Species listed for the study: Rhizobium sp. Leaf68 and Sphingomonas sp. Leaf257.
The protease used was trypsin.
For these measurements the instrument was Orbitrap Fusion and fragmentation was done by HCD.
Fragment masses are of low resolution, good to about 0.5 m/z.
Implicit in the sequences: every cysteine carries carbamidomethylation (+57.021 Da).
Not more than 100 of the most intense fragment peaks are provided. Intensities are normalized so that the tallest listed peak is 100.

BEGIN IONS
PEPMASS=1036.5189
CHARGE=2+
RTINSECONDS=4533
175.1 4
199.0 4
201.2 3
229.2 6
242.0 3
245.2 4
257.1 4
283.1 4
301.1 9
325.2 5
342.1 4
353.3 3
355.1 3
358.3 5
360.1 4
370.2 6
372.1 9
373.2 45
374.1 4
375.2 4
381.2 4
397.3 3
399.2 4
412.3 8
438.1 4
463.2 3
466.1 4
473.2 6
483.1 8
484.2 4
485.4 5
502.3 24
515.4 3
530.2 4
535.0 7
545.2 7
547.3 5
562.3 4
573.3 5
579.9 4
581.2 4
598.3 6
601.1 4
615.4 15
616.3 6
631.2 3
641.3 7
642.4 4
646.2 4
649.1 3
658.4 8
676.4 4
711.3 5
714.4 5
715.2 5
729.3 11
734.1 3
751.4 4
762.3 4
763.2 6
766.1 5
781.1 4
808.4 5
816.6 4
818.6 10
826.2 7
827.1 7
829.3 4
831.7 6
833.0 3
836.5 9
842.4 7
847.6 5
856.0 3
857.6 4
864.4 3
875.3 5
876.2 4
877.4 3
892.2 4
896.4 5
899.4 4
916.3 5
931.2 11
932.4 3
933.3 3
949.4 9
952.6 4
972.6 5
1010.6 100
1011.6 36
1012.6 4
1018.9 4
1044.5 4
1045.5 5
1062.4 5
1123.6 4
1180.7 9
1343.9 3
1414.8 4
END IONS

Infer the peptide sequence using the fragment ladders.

Neutral mass 2071.023 Da (precursor m/z 1036.5189, 2+).

The y-ion series, read from the C-terminus, with a start of 19.018 (water plus a proton):
y1 175.1: +156.1 = R
y3 373.2: +198.1 = a gap that may be P + T, or V + V (this step gives no order)
y4 502.3: +129.1 = E
y5 615.4: +113.1 = L/I
y6 714.4: +99.0 = V
y? 1010.6: +296.2 = residues left unassigned
y? 1180.7: +170.1 = a gap that may be A + V, or G + L/I (this step gives no order)
y? 1414.8: +234.1 = a gap that may be A + Y, or F + S, or H + P, or M(+15.99) + S (this step gives no order)
The last y ion falls 657.2 short of MH+, which corresponds to residues left unassigned

From a start of one proton (1.007), the b ions read from the N-terminal end:
b2 229.2: +228.2 = a gap that may be D + L/I, or E + V, or M + P, or N + N (this step gives no order)
b3 358.3: +129.1 = E
b4 473.2: +114.9 = D
b5 530.2: +57.0 = G
b6 658.4: +128.2 = K/Q
b7 729.3: +70.9 = A
b9 949.4: +220.1 = a gap that may be G + Y (this step gives no order)
b10 1062.4: +113.0 = L/I

Between the cleavages of b 729.3 and y 1180.7, by the precursor mass: 163.0 = Y
Between the cleavages of b 949.4 and y 1180.7, by the precursor mass: 57.1 = G

Reading, N- to C-terminus: <228.2>EDG(K/Q)AYGL<296.2>VLE<198.1>R (unresolved stretches are given as masses). I and L are not distinguished.

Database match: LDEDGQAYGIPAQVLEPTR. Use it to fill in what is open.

LD weighs 228.111, for the gap of 228.2.
PAQ weighs 296.148, for the gap of 296.2.
PT weighs 198.100, for the gap of 198.1.
Its calculated mass is 2071.022 Da, and the precursor gives 2071.023.

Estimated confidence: firm, 99%
Fragment annotation: 175.1 y1 | 373.2 y3 | 502.3 y4 | 615.4 y5 | 714.4 y6 | 1010.6 y9 | 1180.7 y11 | 1414.8 y13 | 229.2 b2 | 358.3 b3 | 473.2 b4 | 530.2 b5 | 658.4 b6 | 729.3 b7 | 949.4 b9 | 1062.4 b10 | 641.3 b6-NH3 | 711.3 b7-H2O | 1044.5 b10-H2O | 1045.5 b10-NH3 | 201.2 a2 | 864.4 a8 | 374.1 y3 isotope | 616.3 y5 isotope | 642.4 b6-NH3 isotope | 1011.6 y9 isotope